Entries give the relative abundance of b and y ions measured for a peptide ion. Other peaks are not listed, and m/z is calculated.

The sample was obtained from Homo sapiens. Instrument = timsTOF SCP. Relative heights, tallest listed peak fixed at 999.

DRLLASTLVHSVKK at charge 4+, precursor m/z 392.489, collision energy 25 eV
1) 349.221,999 <y6++>
2) 569.341,646 <b5>
3) 499.803,604 <y9++>
4) 456.287,588 <y8++>
5) 385.219,520 <b3>
6) 272.135,462 <b2>
7) 598.367,361 <y5>
8) 374.276,344 <y3>
9) 275.208,327 <y2>
10) 498.303,319 <b4>
11) 656.373,210 <b6>
12) 697.436,76 <y6>

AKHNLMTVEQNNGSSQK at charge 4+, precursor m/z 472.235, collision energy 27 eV
1) 512.766,999 <b9++>
2) 337.198,779 <b3>
3) 449.235,749 <y4>
4) 718.346,679 <y13++>
5) 451.241,569 <b4>
6) 362.203,519 <y3>
7) 448.245,480 <b8++>
8) 695.366,480 <b6>
9) 275.171,450 <y2>
10) 398.710,430 <b7++>
11) 564.325,420 <b5>
12) 620.300,400 <y6>
13) 506.257,260 <y5>
14) 796.413,90 <b7>

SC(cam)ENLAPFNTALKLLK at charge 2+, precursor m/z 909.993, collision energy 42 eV
1) 675.277,999 <b6>
2) 614.460,949 <y5>
3) 260.197,937 <y2>
4) 501.376,762 <y4>
5) 604.240,762 <b5>
6) 786.545,737 <y7>
7) 685.497,724 <y6>
8) 1047.656,687 <y9>
9) 248.070,649 <b2>
10) 491.155,500 <b4>
11) 1144.709,437 <y10>
12) 1215.746,112 <y11>

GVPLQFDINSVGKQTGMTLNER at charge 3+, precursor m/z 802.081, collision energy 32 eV
1) 767.886,999 <y14++>
2) 589.303,955 <y10++>
3) 531.289,801 <y4>
4) 254.150,702 <b3>
5) 495.293,702 <b5>
6) 921.446,702 <y8>
7) 418.204,637 <y3>
8) 617.814,637 <y11++>
9) 824.428,582 <y15++>
10) 742.399,560 <b14++>
11) 632.336,549 <y5>
12) 955.475,538 <y17++>
13) 1124.573,527 <y20++>
14) 1076.047,472 <y19++>
15) 1019.505,428 <y18++>
16) 382.192,406 <y6++>
17) 763.377,395 <y6>
18) 820.398,220 <y7>
19) 367.234,198 <b4>